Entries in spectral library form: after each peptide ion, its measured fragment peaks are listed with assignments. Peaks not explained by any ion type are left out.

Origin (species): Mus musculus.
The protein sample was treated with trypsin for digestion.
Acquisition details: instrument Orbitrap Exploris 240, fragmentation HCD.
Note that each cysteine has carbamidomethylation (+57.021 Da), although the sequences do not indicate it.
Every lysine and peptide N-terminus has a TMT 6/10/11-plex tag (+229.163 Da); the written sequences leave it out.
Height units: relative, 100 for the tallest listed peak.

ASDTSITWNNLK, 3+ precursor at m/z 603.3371
159.092 100 immonium W
229.093 5 int NN
230.169 37 cleaved tag
260.139 15 int TW-CO
288.134 8 int TW
301.130 6 int WN
301.206 3 b(1)
376.276 61 y(1)
489.361 33 y(2)
503.269 24 b(3)
586.306 6 b(4)-H2O
586.376 14 y(3)-NH3
663.353 18 a(5)
673.337 42 b(5)-H2O
691.348 94 b(5)
700.420 23 y(4)-NH3
717.447 41 y(4)
776.437 16 a(6)
786.420 10 b(6)-H2O
804.432 37 b(6)
886.502 7 y(5)-NH3
887.468 37 b(7)-H2O
903.527 9 y(5)
905.479 30 b(7)
987.550 5 y(6)-NH3
1004.574 4 y(6)
Conf.: confident, 99%

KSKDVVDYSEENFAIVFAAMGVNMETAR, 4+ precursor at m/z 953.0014
120.081 61 immonium F
175.119 9 y(1)
219.113 5 int FA
219.149 4 int VF-CO
230.170 6 cleaved tag
247.144 5 int VF
318.181 4 int VFA
347.204 8 y(3)
476.246 4 y(4)
487.308 10 b(7)^3
573.876 13 b(4)^2
607.286 5 y(5)
613.687 9 b(10)^3
623.411 4 b(5)^2
656.701 33 b(11)^3
672.945 7 b(6)^2
694.715 100 b(12)^3
721.329 18 y(6)
730.457 29 b(7)^2
743.737 58 b(13)^3
767.417 69 b(14)^3
805.112 12 b(15)^3
811.989 6 b(8)^2
820.398 12 y(7)
855.505 6 b(9)^2
877.419 64 y(8)
920.026 15 b(10)^2
984.547 25 b(11)^2
1008.459 37 y(9)
1032.561 3 b(12)-H2O^2
1041.569 76 b(12)^2
1079.496 38 y(10)
1106.599 3 b(13)-NH3^2
1115.103 28 b(13)^2
1142.114 6 b(14)-NH3^2
1150.531 23 y(11)
1150.624 61 b(14)^2
1207.164 16 b(15)^2
1256.702 3 b(16)^2
1297.602 34 y(12)
1396.670 15 y(13)
1509.756 4 y(14)
Conf.: confident, 99%

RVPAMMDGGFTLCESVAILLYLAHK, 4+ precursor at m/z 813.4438
110.071 16 immonium H
120.081 22 immonium F
133.043 21 immonium C(cam)
136.075 33 immonium Y
227.175 10 int IL
230.170 26 cleaved tag
257.171 27 y(2)^2
277.154 8 int LY
290.080 14 int CE
292.689 12 y(3)^2
349.231 9 y(4)^2
359.101 27 int CES-H2O
376.275 73 y(1)
377.112 8 int CES
430.762 8 y(5)^2
487.303 9 y(6)^2
513.334 97 y(2)
515.772 44 b(7)^2
572.793 22 b(9)^2
584.371 100 y(3)
646.327 38 b(10)^2
687.845 33 b(11)-H2O^2
696.850 71 b(11)^2
697.454 57 y(4)
744.387 14 b(12)-H2O^2
753.392 80 b(12)^2
833.408 28 b(13)^2
860.518 59 y(5)
897.928 22 b(14)^2
898.430 30 b(14)^2+i
932.440 56 b(15)-H2O^2
941.445 53 b(15)^2
973.602 41 y(6)
981.974 16 b(16)-H2O^2
990.979 35 b(16)^2
1026.498 73 b(17)^2
1030.536 20 b(7)
1083.039 17 b(18)^2
1083.541 27 b(18)^2+i
1086.685 28 y(7)
1139.584 8 b(19)^2
1140.085 12 b(19)^2+i
1144.577 10 b(9)
1199.767 9 y(8)
1270.806 12 y(9)
1392.698 7 b(11)
1505.781 7 b(12)
Conf.: confident, 99%

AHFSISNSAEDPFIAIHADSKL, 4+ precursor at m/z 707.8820
110.071 93 immonium H
120.080 100 immonium F
202.082 16 int SN
217.133 17 int PF-CO
219.640 15 b(2)^2
245.128 31 int PF
293.173 23 b(3)^2
301.213 14 b(1)
327.684 62 b(4)-H2O^2
336.689 88 b(4)^2
358.212 18 int PFI
360.155 12 int DPF
384.226 14 b(5)-H2O^2
410.277 11 a(2)
427.741 26 b(6)-H2O^2
429.249 27 int PFIA
436.747 15 b(6)^2
438.271 81 b(2)
450.263 32 y(6)^2
484.763 10 b(7)-H2O^2
489.363 13 y(2)
528.279 21 b(8)-H2O^2
537.284 10 b(8)^2
542.327 11 y(8)^2
557.344 10 a(3)
576.396 43 y(3)
585.339 27 b(3)
598.865 9 y(9)^2
654.360 25 b(4)-H2O
672.370 54 b(4)
686.327 10 b(11)-NH3^2
691.423 40 y(4)
720.925 33 y(11)^2
762.460 71 y(5)
785.455 18 b(5)
854.476 10 b(6)-H2O
872.487 10 b(6)
899.518 96 y(6)
1012.602 33 y(7)
1083.639 49 y(8)
1196.724 11 y(9)
Conf.: confident, 99%

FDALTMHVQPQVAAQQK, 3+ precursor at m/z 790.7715
110.071 100 immonium H
198.123 2 int QP-CO
209.139 4 int HV-CO
226.118 15 int QP
228.134 2 int VQ
230.170 18 cleaved tag
237.134 3 int HV
241.111 3 int MH-CO
269.106 2 int MH
325.187 6 int VQP
365.193 3 int HVQ
376.275 15 y(1)
377.238 2 b(1)
396.223 3 int PQVA
487.307 2 y(2)-NH3
492.265 10 b(2)
504.334 17 y(2)
523.270 40 b(7)^2
549.828 2 y(8)^2
563.302 9 b(3)
572.804 12 b(8)^2
615.364 5 y(3)-NH3
632.392 15 y(3)
636.833 15 b(9)^2
648.391 3 a(4)
676.386 17 b(4)
703.429 23 y(4)
740.877 2 b(11)-NH3^2
749.387 2 b(11)^2
749.440 3 a(5)
757.439 2 y(5)-NH3
759.423 17 b(5)-H2O
774.466 26 y(5)
777.433 43 b(5)
873.534 14 y(6)
880.479 6 a(6)
890.464 21 b(6)-H2O
908.474 61 b(6)
984.570 4 y(7)-NH3
1001.595 5 y(7)
1017.538 5 a(7)
1045.533 16 b(7)
1081.622 3 y(8)-NH3
1098.646 40 y(8)
1144.604 5 b(8)
1209.682 5 y(9)-NH3
1226.706 4 y(9)
1272.659 4 b(9)
Conf.: confident, 99%

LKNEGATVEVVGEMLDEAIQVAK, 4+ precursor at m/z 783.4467
187.071 8 int EG
201.087 2 int EA
229.118 6 int VE
230.170 10 cleaved tag
242.150 5 int IQ
245.077 11 int DE
286.140 4 int VGE
316.114 6 int DEA
318.112 3 int GEM
358.161 4 int LDE
360.159 7 int MLD
376.275 29 y(1)
429.198 2 int LDEA
447.313 80 y(2)
489.201 2 int EMLD
536.331 6 b(6)^2
546.381 42 y(3)
577.851 4 b(7)-H2O^2
586.855 14 b(7)^2
627.384 3 b(8)-H2O^2
636.389 21 b(8)^2
656.427 4 y(4)-H2O
657.412 12 y(4)-NH3
674.439 41 y(4)
700.910 100 b(9)^2
741.438 4 b(10)-H2O^2
750.444 95 b(10)^2
787.523 16 y(5)
799.979 45 b(11)^2
828.490 36 b(12)^2
858.561 6 y(6)
893.011 76 b(13)^2
958.531 17 b(14)^2
987.603 2 y(7)
1015.074 3 b(15)^2
1071.654 2 b(6)
1072.585 8 b(16)^2
1102.630 4 y(8)
1137.108 4 b(17)^2
1271.770 3 b(8)
1400.815 5 b(9)
1499.886 3 b(10)
1598.954 2 b(11)
Conf.: confident, 99%